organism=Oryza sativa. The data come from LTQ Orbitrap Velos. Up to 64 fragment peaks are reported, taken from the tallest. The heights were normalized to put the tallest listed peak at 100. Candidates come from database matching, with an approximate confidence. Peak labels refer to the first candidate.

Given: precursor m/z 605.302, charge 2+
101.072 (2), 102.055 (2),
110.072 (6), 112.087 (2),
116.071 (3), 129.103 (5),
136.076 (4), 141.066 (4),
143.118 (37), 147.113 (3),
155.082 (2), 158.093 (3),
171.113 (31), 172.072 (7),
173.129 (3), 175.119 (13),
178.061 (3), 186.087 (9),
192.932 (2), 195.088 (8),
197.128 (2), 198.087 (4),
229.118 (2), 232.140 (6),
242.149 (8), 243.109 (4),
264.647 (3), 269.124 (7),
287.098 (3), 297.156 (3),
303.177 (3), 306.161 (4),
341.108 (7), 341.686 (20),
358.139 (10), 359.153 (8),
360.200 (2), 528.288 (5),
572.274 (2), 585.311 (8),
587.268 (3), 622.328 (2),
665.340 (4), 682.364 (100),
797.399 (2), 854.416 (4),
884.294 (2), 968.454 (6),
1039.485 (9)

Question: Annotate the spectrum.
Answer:
y1 +R 175.119
y5 797.399
y6 +G 854.416
y7 +N 968.454
y8 +A 1039.485
b2 +AV 171.113
b3 +A 242.149
y1-NH3 158.093
a2 143.118
internal-ANG 243.109
immonium R-NH3 112.087

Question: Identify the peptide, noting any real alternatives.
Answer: AVANGLWRS(ph)R 99%

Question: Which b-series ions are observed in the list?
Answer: b2 and b3.